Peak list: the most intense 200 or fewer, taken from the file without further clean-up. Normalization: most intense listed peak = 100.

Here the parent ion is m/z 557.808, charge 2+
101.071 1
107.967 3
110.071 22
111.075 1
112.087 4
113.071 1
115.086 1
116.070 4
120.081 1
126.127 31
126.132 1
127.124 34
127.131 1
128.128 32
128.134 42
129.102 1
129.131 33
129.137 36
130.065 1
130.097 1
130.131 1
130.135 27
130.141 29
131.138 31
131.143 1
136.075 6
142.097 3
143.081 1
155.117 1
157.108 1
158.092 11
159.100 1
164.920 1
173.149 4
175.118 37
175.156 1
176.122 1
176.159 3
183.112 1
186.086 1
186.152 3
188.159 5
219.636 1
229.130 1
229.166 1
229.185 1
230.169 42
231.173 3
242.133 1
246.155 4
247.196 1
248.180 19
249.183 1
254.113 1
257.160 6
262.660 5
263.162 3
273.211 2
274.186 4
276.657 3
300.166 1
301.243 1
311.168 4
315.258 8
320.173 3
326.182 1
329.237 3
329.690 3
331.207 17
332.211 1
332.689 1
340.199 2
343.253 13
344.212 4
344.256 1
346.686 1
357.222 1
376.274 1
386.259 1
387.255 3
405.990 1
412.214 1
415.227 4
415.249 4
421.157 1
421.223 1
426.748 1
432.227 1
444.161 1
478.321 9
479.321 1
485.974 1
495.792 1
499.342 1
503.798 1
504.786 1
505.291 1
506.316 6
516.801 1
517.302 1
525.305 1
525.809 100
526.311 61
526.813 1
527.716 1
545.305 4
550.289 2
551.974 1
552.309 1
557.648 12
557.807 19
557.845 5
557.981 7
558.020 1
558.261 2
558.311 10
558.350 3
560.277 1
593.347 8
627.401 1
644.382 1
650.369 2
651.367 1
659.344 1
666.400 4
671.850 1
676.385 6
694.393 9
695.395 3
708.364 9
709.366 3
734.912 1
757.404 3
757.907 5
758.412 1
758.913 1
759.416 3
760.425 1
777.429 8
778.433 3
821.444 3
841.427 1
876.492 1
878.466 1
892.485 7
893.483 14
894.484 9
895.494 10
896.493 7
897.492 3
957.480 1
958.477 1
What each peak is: 175.118 = y1; 274.186 = y2; 421.223 = y3; 343.253 = b1; 506.316 = b2; 593.347 = b3; 694.393 = b4; 841.427 = b5; 157.108 = y1-H2O; 158.092 = y1-NH3; 257.160 = y2-NH3; 357.222 = y3-CH4SO; 545.305 = y5-CH4SO; 708.364 = y6-CH4SO; 676.385 = b4-H2O; 777.429 = b5-CH4SO; 315.258 = a1; 478.321 = a2; 666.400 = a4; 525.809 = precursor-CH4SO++; 557.807 = precursor++; 112.087 = R-NH3 immonium; 136.075 = Y immonium; 230.169 = cleaved tag; 126.127 = reporter ion; 126.132 = reporter ion; 127.124 = reporter ion; 127.131 = reporter ion; 128.128 = reporter ion; 128.134 = reporter ion; 129.131 = reporter ion; 129.137 = reporter ion; 130.131 = reporter ion; 130.135 = reporter ion; 130.141 = reporter ion; 131.138 = reporter ion; 131.143 = reporter ion; 176.122 = y1 13C; 231.173 = cleaved tag 13C; 344.256 = b1 13C; 479.321 = a2 13C; 526.311 = precursor-CH4SO++ 13C; 526.813 = precursor-CH4SO++ 13C2; 695.395 = b4 13C; 709.366 = y6-CH4SO 13C; 778.433 = b5-CH4SO 13C
Assignment: [+229.1629]-LYSTM[+15.9949]VR
Confidence: secure
Modified residues: a TMT 6/10/11-plex tag on the N-terminus and oxidation on M5
Intensity explained: 70%
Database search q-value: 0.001
Protein's organism: Mus musculus
Order taken from the database: none

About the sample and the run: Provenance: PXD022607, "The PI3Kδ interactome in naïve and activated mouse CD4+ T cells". The analysed material came from Mus musculus. Sample conditions: material: CD4+ T cell blasts; extract: streptavidin affinity purification; mixed: p110δ-AviTag vs control pull-down, unstimulated vs TCR-stimulated. The proteins underwent trypsin digestion. MS2 spectra: HCD, acquired on Q Exactive Plus.